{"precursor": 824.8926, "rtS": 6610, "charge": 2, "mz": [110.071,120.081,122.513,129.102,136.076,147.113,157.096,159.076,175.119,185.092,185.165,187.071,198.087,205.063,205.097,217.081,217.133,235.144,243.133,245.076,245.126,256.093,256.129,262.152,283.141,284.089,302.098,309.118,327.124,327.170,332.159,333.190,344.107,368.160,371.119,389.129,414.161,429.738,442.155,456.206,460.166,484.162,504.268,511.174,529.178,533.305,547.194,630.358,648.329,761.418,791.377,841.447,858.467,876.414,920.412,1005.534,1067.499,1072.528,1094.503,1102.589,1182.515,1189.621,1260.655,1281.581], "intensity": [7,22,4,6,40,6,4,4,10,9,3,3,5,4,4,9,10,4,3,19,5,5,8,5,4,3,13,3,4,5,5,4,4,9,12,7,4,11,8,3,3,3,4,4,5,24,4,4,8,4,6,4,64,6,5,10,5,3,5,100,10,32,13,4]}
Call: DEGSASPFPLDSLASR
Est. probability: 99%
Matched intensity: 68% | Protein: Stonin-1 (Ston1, Q8CDJ8) | Residues whose order the peaks leave open: D1-E2, S12-L13
Assignments: 120.081 immonium F; 157.096 SP-CO internal; 159.076 SA internal; 175.119 y1; 185.092 SP internal; 187.071 EG internal; 217.081 a2; 245.076 b2; 245.126 y2-NH3; 256.129 ASP internal; 262.152 y2; 284.089 b3-H2O; 302.098 b3; 332.159 SPF internal; 333.190 y3; 371.119 b4-H2O; 389.129 b4; 429.738 y8²⁺; 442.155 b5-H2O; 460.166 b5; 533.305 y5; 547.194 b6; 648.329 y6; 761.418 y7; 841.447 y8-NH3; 858.467 y8; 1005.534 y9; 1102.589 y10; 1189.621 y11; 1260.655 y12

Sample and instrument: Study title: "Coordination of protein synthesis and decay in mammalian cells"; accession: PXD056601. Species of origin: Mus musculus. The study asks how changes in global protein synthesis rates alter protein degradation and dilution rates in mammalian cells. It combines live-cell imaging and modelling with label-free proteomics of mouse fibroblasts (NIH/3T3) and mouse embryonic stem cells (CGR8) treated with cycloheximide or DMSO vehicle. Cleaved with trypsin. Run on Orbitrap Exploris 480, fragmented with HCD.